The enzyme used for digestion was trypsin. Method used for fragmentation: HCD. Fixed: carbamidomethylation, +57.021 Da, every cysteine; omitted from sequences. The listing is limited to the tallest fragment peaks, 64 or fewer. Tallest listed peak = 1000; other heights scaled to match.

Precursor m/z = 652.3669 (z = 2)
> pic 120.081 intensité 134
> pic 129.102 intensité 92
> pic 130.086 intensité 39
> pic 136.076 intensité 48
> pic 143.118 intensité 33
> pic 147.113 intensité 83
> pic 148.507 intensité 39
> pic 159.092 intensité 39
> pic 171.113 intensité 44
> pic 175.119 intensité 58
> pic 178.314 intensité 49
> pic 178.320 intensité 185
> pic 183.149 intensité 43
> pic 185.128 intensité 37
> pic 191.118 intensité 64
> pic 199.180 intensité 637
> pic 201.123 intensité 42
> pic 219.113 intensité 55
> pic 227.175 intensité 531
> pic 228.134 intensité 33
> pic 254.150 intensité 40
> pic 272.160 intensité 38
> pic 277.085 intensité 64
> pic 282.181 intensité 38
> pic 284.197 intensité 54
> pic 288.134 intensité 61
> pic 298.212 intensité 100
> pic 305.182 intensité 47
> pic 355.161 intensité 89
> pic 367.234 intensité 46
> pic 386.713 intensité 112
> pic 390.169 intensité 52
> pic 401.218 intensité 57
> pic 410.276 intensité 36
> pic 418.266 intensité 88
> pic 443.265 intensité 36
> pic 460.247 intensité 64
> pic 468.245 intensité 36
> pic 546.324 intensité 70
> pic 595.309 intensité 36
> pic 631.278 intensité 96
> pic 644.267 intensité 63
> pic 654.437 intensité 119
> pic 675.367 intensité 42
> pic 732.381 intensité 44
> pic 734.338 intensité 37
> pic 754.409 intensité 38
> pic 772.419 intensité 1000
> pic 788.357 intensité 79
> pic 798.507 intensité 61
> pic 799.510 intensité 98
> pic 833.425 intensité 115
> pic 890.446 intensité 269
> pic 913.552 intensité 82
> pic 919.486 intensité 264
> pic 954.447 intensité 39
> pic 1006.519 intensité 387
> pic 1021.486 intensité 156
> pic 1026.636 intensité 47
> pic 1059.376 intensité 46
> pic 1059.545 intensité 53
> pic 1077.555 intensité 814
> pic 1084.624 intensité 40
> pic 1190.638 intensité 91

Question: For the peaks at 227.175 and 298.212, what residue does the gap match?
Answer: The residue mass of alanine (A) is 71.037, which matches the gap of 71.037.

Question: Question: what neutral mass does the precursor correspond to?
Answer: 1302.719 Da, obtained as 2 × (m/z − 1.00728).

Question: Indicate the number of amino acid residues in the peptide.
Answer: Length: 12 residues.

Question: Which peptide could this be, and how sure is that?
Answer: ILASFPEQLGTK
Certainty: 99%

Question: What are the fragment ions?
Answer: 147.113 (y_1 +K); 305.182 (y_3 +GT); 418.266 (y_4 +L); 546.324 (y_5 +Q); 675.367 (y_6 +E); 772.419 (y_7 +P); 386.713 (y_7(2+)); 919.486 (y_8 +F); 460.247 (y_8(2+)); 1006.519 (y_9 +S); 1077.555 (y_10 +A); 1190.638 (y_11 +L); 227.175 (b_2 +IL); 298.212 (b_3 +A); 129.102 (y_1-H2O); 130.086 (y_1-NH3); 754.409 (y_7-H2O); 1059.545 (y_10-H2O); 367.234 (b_4-H2O); 199.180 (a_2); 185.128 (int. LA); 254.150 (int. LAS-H2O); 272.160 (int. LAS); 355.161 (int. PEQ); 468.245 (int. PEQL); 120.081 (Imm-F)
Likely also present: GIIMGPNNYLGR [z=2] - 171.113 (b_2); 175.119 (y_1); 284.197 (b_3); 833.425 (y_7); 890.446 (y_8); 1021.486 (y_9)